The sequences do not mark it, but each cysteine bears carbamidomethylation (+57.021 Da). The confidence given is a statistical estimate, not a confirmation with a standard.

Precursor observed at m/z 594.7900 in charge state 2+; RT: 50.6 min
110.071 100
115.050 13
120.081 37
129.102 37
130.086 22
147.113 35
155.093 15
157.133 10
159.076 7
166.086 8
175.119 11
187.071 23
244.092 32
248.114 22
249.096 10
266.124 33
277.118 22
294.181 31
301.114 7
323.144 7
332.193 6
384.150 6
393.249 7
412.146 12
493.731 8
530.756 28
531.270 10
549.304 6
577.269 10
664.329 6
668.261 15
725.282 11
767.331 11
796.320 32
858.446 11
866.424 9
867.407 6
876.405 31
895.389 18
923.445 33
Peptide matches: {"GAHGSEEGAVFK": 0.90}
Modifications: none
Monoisotopic mass: 1187.5571 Da
Bond coverage: 8 of 11
Specificity: one end was not made by the enzyme
Peak labels:
y1+	147.113
y2+	294.181
y3+	393.249
y8+	866.424
y9+	923.445
y10++	530.756
b3+	266.124
b4+	323.144
b7+	668.261
b8+	725.282
b9+	796.320
b10+	895.389
y1-H2O+	129.102
y1-NH3+	130.086
b3-H2O+	248.114
int EG-CO	159.076
int EG	187.071
imm H	110.071
imm F	120.081

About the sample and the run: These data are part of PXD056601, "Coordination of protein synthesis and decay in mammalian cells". Sample source (organism): Mus musculus. The study asks how changes in global protein synthesis rates alter protein degradation and dilution rates in mammalian cells. It combines live-cell imaging and modelling with label-free proteomics of mouse fibroblasts (NIH/3T3) and mouse embryonic stem cells (CGR8) treated with cycloheximide or DMSO vehicle. Peptides were produced with trypsin as the protease. Acquisition: HCD on Orbitrap Exploris 480.